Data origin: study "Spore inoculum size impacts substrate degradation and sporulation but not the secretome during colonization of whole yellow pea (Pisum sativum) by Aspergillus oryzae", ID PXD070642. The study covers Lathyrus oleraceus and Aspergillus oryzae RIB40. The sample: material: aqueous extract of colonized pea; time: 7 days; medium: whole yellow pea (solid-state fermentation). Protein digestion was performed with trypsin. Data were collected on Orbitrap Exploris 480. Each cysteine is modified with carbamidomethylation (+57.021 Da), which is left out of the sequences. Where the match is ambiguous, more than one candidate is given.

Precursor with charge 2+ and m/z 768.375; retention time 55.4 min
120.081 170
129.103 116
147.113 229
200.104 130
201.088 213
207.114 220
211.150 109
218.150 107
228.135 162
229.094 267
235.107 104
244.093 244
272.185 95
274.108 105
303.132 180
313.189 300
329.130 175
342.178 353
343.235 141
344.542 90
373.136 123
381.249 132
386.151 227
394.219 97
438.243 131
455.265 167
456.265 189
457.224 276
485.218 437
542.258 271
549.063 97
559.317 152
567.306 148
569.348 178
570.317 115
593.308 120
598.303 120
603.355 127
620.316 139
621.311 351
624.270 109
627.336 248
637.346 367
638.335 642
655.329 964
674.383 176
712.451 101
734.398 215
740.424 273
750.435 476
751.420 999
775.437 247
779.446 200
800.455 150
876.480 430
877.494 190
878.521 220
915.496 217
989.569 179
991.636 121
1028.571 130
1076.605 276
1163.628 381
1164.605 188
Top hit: GDAESSLTTALSNAAK (confidence 90%)
Modified residues: none
Chemical formula: C62H106N18O27
Calculated monoisotopic mass: 1534.7475 Da
Matched intensity: 17%
Bond coverage: 9 of 15
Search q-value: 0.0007
Species: Aspergillus oryzae
Stretches of unproven order: G1-A3, A10-A14
Assigned peaks:
m/z 129.10: y1-H2O
m/z 147.11: y1
m/z 218.15: y2
m/z 244.09: b3
m/z 373.14: b4
m/z 674.38: y7
m/z 775.44: y8
m/z 876.48: y9
m/z 989.57: y10
m/z 1076.61: y11
m/z 1163.63: y12